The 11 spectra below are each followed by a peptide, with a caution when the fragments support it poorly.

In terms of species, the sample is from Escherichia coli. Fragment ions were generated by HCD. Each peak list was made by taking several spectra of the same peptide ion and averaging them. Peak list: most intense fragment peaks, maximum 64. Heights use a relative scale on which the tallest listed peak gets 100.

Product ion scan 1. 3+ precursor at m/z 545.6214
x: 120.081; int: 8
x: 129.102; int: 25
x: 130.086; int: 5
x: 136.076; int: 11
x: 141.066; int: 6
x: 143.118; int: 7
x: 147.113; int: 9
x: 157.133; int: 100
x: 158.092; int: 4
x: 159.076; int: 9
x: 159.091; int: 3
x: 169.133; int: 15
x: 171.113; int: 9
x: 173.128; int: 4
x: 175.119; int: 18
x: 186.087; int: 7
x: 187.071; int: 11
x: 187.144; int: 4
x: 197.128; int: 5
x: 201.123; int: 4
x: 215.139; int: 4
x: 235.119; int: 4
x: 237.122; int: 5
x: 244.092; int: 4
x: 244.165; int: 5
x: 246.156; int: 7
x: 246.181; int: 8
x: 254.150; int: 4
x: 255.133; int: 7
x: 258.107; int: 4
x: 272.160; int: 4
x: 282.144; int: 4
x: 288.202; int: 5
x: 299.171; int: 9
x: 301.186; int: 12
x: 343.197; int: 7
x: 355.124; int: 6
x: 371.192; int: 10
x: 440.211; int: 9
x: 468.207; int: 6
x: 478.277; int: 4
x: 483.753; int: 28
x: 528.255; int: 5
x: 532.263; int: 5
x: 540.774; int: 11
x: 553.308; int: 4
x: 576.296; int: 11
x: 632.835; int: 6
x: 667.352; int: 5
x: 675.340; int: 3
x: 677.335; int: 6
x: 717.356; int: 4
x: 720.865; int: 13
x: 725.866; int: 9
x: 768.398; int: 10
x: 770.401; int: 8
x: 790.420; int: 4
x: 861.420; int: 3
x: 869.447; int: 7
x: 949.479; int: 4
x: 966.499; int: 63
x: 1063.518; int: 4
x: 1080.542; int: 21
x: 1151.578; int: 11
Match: AIN[Deamidated]ALANPTTNSYKR (confidence 0.99)
Modified residues: deamidation on N3
Monoisotopic mass: 1633.8424 Da
Cleavages seen: 10 of 14
Organism: Escherichia coli
Order not fixed by the main ion series: A1-I2, N3-A4, S12-K14
Ions assigned: 175.119: y1, 553.308: y4, 667.352: y5, 768.398: y6, 869.447: y7, 966.499: y8, 483.753: y8(2+), 1080.542: y9, 540.774: y9(2+), 1151.578: y10, 576.296: y10(2+), 632.835: y11(2+), 725.866: y13(2+), 371.192: b4, 158.092: y1-NH3, 949.479: y8-NH3, 1063.518: y9-NH3, 532.263: y9-NH3(2+), 717.356: y13-NH3(2+), 282.144: b3-H2O, 157.133: a2, 272.160: a3, 343.197: a4, 159.076: int. N[Deamidated]A-CO, 186.087: int. AN, 187.071: int. N[Deamidated]A, 299.171: int. LAN, 136.076: imm. Y

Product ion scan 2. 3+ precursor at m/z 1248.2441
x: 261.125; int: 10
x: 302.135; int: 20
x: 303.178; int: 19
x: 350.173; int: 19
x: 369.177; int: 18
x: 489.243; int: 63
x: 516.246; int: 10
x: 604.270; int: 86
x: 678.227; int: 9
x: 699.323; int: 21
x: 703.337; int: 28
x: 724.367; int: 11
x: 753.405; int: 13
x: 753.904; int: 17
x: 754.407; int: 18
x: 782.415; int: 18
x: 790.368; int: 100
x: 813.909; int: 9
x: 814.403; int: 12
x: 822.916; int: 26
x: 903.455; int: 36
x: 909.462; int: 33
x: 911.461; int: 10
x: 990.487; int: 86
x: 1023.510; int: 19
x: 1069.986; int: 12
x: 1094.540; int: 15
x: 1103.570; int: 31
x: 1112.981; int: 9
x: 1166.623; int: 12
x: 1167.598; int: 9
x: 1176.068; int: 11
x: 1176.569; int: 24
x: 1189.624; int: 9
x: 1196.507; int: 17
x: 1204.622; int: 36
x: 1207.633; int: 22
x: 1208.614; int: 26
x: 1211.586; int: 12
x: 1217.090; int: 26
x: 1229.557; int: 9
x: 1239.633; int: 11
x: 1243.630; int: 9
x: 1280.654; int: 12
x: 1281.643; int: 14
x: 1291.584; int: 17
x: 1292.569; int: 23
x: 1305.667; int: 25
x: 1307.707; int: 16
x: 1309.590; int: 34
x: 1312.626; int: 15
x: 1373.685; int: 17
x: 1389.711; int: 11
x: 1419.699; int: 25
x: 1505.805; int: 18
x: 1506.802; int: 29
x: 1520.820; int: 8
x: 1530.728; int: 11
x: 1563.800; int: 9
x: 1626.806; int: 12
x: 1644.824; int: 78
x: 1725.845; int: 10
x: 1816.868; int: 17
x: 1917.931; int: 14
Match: AFDN[Deamidated]SC[Carbamidomethyl]PLSGFIPAAEFTGDPQNTTLSLSVN[Deamidated]GEQR (confidence 0.90)
Modified residues: deamidation on N4, carbamidomethylation on C6 and deamidation on N31
Monoisotopic mass: 3741.7105 Da
Cleavages seen: 15 of 34
Organism: Escherichia coli
Order not fixed by the main ion series: A1-I12, P13-F17, G19-D20, P21-Q22, G32-E33, Q34-R35
Ions assigned: 303.178: y2, 489.243: y4, 604.270: y5, 703.337: y6, 790.368: y7, 903.455: y8, 990.487: y9, 1103.570: y10, 1204.622: y11, 1305.667: y12, 1419.699: y13, 1644.824: y15, 822.916: y15(2+), 1816.868: y17, 1917.931: y18, 1217.090: y23(2+), 1626.806: y15-H2O, 813.909: y15-H2O(2+), 814.403: y15-NH3(2+), 678.227: b6-H2O, 1292.569: b12-H2O, 302.135: int. SVN[Deamidated], 369.177: int. PAAE, 516.246: int. PAAEF

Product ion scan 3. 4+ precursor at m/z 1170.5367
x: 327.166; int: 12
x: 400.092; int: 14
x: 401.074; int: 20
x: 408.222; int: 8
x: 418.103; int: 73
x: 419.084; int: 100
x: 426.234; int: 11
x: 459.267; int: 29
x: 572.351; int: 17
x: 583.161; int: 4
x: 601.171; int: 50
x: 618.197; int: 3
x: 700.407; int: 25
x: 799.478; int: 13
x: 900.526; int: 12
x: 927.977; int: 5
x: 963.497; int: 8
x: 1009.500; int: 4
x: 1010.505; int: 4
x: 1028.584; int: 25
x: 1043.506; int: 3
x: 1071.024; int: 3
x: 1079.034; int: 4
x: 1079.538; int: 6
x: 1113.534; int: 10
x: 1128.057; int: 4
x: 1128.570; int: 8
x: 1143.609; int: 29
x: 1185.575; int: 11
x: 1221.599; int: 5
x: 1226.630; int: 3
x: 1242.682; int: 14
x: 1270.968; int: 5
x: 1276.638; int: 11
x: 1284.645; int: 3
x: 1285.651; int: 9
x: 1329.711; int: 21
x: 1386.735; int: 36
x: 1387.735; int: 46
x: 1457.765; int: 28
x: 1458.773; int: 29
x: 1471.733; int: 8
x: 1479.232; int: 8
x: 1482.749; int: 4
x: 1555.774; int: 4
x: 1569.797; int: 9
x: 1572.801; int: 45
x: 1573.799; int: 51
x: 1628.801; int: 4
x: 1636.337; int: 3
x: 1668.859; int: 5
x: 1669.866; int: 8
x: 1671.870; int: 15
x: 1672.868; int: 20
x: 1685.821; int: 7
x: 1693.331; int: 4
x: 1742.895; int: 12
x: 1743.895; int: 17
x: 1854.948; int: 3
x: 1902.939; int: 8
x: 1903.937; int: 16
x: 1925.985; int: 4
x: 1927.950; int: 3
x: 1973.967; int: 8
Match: AALAET[Phospho]T[Phospho]PTTVNGGTVH[Phospho]FKGEVVNAAC[Carbamidomethyl]AVDAGSVDQTVQLGQVR (confidence 0.25); else AALAETT[Phospho]PTT[Phospho]VNGGTVH[Phospho]FKGEVVNAAC[Carbamidomethyl]AVDAGSVDQTVQLGQVR (confidence 0.15); else AALAETT[Phospho]PTTVNGGT[Phospho]VH[Phospho]FKGEVVNAAC[Carbamidomethyl]AVDAGSVDQTVQLGQVR (confidence 0.15); else AALAETT[Phospho]PT[Phospho]TVNGGTVH[Phospho]FKGEVVNAAC[Carbamidomethyl]AVDAGSVDQTVQLGQVR (confidence 0.15)
These differ only in where the modification sits.
Ions assigned (top candidate): 459.267: y4, 572.351: y5, 700.407: y6, 799.478: y7, 900.526: y8, 1028.584: y9, 1143.609: y10, 1242.682: y11, 1329.711: y12, 1386.735: y13, 1457.765: y14, 1572.801: y15, 1671.870: y16, 1742.895: y17, 1902.939: y18, 1973.967: y19, 1555.774: y15-NH3, 1071.024: y21-H2O(2+), 1387.735: y13 isotope, 1458.773: y14 isotope, 1573.799: y15 isotope, 1672.868: y16 isotope, 1743.895: y17 isotope, 1903.937: y18 isotope

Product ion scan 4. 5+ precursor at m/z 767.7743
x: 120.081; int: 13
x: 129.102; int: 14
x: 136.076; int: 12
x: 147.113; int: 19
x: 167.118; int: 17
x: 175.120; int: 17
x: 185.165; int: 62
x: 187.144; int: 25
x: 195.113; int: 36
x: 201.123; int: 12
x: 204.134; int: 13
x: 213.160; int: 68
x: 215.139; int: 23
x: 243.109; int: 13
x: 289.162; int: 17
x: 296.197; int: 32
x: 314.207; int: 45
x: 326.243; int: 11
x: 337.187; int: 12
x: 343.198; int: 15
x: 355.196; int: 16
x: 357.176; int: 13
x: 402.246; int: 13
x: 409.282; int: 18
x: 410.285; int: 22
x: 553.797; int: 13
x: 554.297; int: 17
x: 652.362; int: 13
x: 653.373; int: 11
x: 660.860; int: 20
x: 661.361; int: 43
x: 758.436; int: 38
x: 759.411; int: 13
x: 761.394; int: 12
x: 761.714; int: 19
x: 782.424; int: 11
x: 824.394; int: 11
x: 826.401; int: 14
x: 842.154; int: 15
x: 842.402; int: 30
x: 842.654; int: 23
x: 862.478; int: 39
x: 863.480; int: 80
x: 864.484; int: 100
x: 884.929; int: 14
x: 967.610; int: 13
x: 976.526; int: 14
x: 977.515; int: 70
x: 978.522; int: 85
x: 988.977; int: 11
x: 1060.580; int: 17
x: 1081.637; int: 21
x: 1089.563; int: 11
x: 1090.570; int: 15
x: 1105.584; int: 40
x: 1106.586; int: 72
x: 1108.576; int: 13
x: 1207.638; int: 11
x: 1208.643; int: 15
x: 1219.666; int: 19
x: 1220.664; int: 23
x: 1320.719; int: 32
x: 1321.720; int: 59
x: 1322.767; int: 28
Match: ADLGIAFDGDGDRVIMVDHEGNKVDGDQIM[Oxidation]YIIAR (confidence 0.55)
Ions assigned: 175.120: y1, 782.424: y6, 826.401: y14(2+), 357.176: b4, 842.402: b24(3+), 120.081: imm. F, 136.076: imm. Y

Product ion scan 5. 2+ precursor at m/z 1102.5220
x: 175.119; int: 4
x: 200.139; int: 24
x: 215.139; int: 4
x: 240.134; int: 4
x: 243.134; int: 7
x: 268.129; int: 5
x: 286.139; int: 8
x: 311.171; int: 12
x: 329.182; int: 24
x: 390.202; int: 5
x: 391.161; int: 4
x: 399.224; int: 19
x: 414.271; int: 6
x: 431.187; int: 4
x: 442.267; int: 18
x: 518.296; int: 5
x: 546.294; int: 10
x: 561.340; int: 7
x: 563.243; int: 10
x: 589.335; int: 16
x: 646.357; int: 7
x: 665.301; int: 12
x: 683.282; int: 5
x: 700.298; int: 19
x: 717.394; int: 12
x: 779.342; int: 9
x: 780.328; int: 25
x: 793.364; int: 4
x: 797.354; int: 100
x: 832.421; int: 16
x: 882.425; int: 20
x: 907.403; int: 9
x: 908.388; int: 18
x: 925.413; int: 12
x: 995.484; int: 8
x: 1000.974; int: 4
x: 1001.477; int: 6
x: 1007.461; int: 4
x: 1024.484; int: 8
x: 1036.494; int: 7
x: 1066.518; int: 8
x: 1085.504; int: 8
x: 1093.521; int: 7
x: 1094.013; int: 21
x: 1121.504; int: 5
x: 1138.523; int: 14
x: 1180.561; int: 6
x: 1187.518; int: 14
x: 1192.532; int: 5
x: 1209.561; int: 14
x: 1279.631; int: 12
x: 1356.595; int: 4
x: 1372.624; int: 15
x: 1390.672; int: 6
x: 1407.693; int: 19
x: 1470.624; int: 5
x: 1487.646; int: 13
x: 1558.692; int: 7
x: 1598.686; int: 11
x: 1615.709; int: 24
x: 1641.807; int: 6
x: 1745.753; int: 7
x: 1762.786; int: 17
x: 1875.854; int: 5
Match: AKELFGADYANVQPHSGSQAN (confidence 0.99)
Modified residues: none
Monoisotopic mass: 2203.0294 Da
Cleavages seen: 16 of 20
Organism: Escherichia coli
Order not fixed by the main ion series: A1-K2, S16-Q19
Ions assigned: 563.243: y6, 700.298: y7, 797.354: y8, 925.413: y9, 1024.484: y10, 1138.523: y11, 1209.561: y12, 1372.624: y13, 1487.646: y14, 1558.692: y15, 1615.709: y16, 1762.786: y17, 1875.854: y18, 200.139: b2, 329.182: b3, 442.267: b4, 589.335: b5, 646.357: b6, 717.394: b7, 832.421: b8, 995.484: b9, 1066.518: b10, 1180.561: b11, 1279.631: b12, 1407.693: b13, 1641.807: b15, 1000.974: b19(2+), 1036.494: b20(2+), 683.282: y7-NH3, 779.342: y8-H2O, 780.328: y8-NH3, 907.403: y9-H2O, 908.388: y9-NH3, 1007.461: y10-NH3, 1121.504: y11-NH3, 1192.532: y12-NH3, 1470.624: y14-NH3, 1598.686: y16-NH3, 1745.753: y17-NH3, 311.171: b3-H2O, 1390.672: b13-NH3, 414.271: a4, 561.340: a5, 1093.521: precursor-H2O(2+), 1094.013: precursor-NH3(2+), 215.139: int. EL-CO, 243.134: int. EL, 390.202: int. ELF, 391.161: int. FGAD, 518.296: int. KELF, 1001.477: b19(2+) isotope

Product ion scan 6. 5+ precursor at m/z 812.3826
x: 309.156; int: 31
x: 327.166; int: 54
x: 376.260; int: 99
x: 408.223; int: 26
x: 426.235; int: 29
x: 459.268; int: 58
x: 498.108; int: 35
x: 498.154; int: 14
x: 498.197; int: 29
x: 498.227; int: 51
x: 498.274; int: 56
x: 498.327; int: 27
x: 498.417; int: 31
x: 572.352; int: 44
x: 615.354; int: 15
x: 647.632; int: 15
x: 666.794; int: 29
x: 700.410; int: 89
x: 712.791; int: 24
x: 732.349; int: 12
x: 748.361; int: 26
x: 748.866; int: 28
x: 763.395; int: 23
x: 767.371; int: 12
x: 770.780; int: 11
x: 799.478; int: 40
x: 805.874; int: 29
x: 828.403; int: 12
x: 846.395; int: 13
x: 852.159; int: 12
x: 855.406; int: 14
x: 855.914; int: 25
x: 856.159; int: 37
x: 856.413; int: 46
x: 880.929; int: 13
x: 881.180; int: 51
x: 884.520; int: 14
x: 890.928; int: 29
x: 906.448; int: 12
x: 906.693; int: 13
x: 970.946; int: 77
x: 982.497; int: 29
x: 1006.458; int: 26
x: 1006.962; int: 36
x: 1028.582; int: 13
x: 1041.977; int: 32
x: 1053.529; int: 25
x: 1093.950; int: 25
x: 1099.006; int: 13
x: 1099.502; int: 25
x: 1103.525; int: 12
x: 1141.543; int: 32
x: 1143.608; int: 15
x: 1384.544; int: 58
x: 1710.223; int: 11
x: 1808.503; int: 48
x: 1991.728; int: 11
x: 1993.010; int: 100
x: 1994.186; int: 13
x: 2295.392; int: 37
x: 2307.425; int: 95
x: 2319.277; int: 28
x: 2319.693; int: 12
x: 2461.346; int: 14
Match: AAATT[Phospho]VNGGTVHFKGEVVNAAC[Carbamidomethyl]AVDAGS[Phospho]VDQTVQLGQVR (confidence 0.10); else AAATT[Phospho]VNGGT[Phospho]VHFKGEVVNAAC[Carbamidomethyl]AVDAGSVDQTVQLGQVR (confidence 0.10); else AAAT[Phospho]T[Phospho]VNGGTVHFKGEVVNAAC[Carbamidomethyl]AVDAGSVDQTVQLGQVR (confidence 0.10); else AAAT[Phospho]TVNGGTVHFKGEVVNAAC[Carbamidomethyl]AVDAGS[Phospho]VDQTVQLGQVR (confidence 0.10)
These differ only in where the modification sits.
Ions assigned (top candidate): 459.268: y4, 572.352: y5, 700.410: y6, 799.478: y7, 1028.582: y9, 1143.608: y10

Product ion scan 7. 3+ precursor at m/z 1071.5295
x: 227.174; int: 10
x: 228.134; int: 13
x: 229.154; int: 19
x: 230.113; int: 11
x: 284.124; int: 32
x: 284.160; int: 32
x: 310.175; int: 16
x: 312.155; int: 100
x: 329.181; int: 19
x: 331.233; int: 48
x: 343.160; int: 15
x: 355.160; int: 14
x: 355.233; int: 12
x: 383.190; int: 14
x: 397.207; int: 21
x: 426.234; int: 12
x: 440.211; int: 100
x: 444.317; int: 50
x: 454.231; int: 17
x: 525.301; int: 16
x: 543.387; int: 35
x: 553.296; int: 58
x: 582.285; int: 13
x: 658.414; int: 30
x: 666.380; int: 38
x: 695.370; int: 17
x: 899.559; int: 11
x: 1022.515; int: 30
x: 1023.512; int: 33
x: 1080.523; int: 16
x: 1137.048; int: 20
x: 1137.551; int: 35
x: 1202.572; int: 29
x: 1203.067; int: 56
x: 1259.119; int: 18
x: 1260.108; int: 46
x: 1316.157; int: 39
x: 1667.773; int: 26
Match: AAPDVQLLMN[Deamidated]DSQNDQSKQNDQIDVLLAK (confidence 0.40); else AAPDVQLLMNDSQN[Deamidated]DQSKQNDQIDVLLAK (confidence 0.30); else AAPDVQLLMNDSQNDQSKQN[Deamidated]DQIDVLLAK (confidence 0.25)
These differ only in where the modification sits.
Organism: Escherichia coli
Ions assigned (top candidate): 331.233: y3, 444.317: y4, 543.387: y5, 658.414: y6, 899.559: y8, 1022.515: y18(2+), 1137.551: y20(2+), 1203.067: y21(2+), 1316.157: y23(2+), 355.160: b4, 454.231: b5, 582.285: b6, 695.370: b7, 426.234: a5, 284.124: int. APD, 312.155: int. PDV, 343.160: int. DVQ, 355.233: int. QLL, 383.190: int. APDV, 440.211: int. PDVQ, 553.296: int. PDVQL, 666.380: int. PDVQLL

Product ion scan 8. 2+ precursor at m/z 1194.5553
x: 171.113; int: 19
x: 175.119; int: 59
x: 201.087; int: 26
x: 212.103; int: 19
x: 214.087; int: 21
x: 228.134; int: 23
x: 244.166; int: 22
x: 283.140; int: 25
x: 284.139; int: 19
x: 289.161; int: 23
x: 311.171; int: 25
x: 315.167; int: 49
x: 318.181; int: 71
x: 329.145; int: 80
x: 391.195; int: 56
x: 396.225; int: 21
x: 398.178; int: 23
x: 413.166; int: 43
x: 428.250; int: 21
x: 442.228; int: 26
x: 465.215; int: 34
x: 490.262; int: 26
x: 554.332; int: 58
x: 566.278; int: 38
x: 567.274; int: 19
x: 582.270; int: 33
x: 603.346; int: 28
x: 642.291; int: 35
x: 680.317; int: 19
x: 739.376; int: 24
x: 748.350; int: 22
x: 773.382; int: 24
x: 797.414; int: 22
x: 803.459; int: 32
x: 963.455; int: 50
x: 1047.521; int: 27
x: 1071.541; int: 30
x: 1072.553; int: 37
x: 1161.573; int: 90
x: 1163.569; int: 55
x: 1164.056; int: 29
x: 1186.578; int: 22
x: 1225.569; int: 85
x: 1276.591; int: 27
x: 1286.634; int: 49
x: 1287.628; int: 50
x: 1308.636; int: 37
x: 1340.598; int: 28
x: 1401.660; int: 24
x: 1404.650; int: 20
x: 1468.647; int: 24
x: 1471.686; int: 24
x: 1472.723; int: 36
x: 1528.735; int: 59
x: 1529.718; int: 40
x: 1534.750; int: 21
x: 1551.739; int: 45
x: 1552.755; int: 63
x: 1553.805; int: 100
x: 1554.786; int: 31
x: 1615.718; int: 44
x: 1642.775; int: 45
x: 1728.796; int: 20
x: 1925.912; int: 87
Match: AEQISMIFQDPM[Oxidation]TSLNPYMR (confidence 0.99)
Modified residues: oxidation on M12
Monoisotopic mass: 2387.0960 Da
Cleavages seen: 11 of 19
Organism: Escherichia coli
Order not fixed by the main ion series: A1-E2, S5-M6, P11-L15, P17-M19
Ions assigned: 175.119: y1, 566.278: y4, 680.317: y5, 1225.569: y10, 1340.598: y11, 1468.647: y12, 1615.718: y13, 1728.796: y14, 201.087: b2, 329.145: b3, 442.228: b4, 773.382: b7, 963.455: y8-H2O, 1161.573: y10-CH4SO, 1276.591: y11-CH4SO, 1404.650: y12-CH4SO, 1551.739: y13-CH4SO, 642.291: b6-H2O, 315.167: int. SLN, 567.274: y4 isotope, 1552.755: y13-CH4SO isotope

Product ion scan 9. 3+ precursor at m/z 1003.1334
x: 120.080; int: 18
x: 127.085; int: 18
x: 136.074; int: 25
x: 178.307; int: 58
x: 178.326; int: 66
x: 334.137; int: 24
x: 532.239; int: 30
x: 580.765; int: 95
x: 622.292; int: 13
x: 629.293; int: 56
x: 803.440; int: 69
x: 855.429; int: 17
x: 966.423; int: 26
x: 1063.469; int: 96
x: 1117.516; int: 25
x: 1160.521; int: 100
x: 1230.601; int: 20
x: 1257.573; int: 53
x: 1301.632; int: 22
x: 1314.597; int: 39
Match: AFDLGITHFDLAN[Deamidated]NYGPPPGSAEENFGR (confidence 0.50); else AFDLGITHFDLANN[Deamidated]YGPPPGSAEENFGR (confidence 0.40)
These differ only in where the modification sits.
Organism: Escherichia coli
Ions assigned (top candidate): 622.292: y5, 966.423: y9, 1063.469: y10, 532.239: y10(2+), 1160.521: y11, 580.765: y11(2+), 1257.573: y12, 629.293: y12(2+), 1314.597: y13, 334.137: b3, 855.429: b8, 1117.516: b10, 1230.601: b11, 1301.632: b12, 120.080: imm. F, 136.074: imm. Y

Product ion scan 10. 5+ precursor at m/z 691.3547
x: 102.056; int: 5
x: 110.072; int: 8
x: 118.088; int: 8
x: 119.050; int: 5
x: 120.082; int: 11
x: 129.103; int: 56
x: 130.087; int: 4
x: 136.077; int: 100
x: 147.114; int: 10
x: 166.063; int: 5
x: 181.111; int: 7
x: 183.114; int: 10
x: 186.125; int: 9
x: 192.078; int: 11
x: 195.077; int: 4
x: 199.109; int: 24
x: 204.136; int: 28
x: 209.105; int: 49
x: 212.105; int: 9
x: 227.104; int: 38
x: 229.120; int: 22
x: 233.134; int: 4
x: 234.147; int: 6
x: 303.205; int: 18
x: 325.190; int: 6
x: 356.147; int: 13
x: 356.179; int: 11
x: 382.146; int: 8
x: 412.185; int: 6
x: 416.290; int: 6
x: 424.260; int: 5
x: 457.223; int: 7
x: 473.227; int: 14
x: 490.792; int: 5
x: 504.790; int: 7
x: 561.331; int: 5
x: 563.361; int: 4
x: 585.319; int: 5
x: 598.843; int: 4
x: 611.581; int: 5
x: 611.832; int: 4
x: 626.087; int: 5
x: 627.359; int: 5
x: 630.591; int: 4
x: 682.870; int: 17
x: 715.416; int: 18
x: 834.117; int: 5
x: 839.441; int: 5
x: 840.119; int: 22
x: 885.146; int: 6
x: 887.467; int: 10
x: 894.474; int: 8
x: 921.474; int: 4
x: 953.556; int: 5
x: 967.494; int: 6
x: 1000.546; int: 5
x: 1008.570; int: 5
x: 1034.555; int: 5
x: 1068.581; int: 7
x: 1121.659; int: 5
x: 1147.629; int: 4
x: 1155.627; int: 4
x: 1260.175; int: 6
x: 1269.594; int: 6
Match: AHFTKPNIVIKPN[Deamidated]ANSRPTGDTTGYLANPEEV (confidence 0.35); else AHFTKPNIVIKPNAN[Deamidated]SRPTGDTTGYLANPEEV (confidence 0.35); else AHFTKPNIVIKPNANSRPTGDTTGYLAN[Deamidated]PEEV (confidence 0.15)
These differ only in where the modification sits.
Organism: Escherichia coli
Ions assigned (top candidate): 118.088: y1, 473.227: y4, 209.105: b2, 356.179: b3, 457.223: b4, 585.319: b5, 1008.570: b9, 504.790: b9(2+), 1121.659: b10, 561.331: b10(2+), 1260.175: b24(2+), 229.120: y2-H2O, 181.111: a2, 325.190: int. PNI, 356.147: int. PEE, 412.185: int. ANPE, 424.260: int. PNIV, 102.056: imm. E, 110.072: imm. H, 120.082: imm. F, 136.077: imm. Y

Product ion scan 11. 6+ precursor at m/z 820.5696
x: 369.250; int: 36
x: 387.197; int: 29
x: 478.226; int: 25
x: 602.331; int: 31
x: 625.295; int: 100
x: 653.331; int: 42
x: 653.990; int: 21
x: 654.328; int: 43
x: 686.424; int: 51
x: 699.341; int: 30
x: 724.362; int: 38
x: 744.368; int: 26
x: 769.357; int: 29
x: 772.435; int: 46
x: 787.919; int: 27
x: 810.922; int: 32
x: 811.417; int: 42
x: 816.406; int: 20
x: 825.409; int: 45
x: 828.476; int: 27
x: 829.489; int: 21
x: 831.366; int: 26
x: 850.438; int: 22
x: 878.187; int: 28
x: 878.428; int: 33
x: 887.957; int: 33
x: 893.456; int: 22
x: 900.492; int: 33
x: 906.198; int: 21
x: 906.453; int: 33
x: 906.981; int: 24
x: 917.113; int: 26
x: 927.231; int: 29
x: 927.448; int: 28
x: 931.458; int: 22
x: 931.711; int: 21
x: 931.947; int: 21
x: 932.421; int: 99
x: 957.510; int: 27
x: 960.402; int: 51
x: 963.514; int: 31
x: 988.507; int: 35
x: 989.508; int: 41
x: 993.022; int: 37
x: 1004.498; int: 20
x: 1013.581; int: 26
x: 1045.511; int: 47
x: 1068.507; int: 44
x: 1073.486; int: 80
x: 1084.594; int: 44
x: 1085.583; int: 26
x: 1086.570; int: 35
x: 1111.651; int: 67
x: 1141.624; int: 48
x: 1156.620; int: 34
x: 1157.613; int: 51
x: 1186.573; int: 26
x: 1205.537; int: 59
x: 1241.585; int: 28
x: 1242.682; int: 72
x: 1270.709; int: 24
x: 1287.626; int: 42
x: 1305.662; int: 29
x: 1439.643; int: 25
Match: AADREAVESVLAQHGLADC[Carbamidomethyl]VHYVGQAVSGDRFVITAN[Deamidated]GQTVFSESR (confidence 0.60)
Ions assigned: 478.226: y4, 625.295: y5, 724.362: y6, 825.409: y7, 906.981: y16(2+), 993.022: y18(2+), 1141.624: b11, 850.438: b24(3+), 1241.585: b35(3+), 988.507: b19-H2O(2+)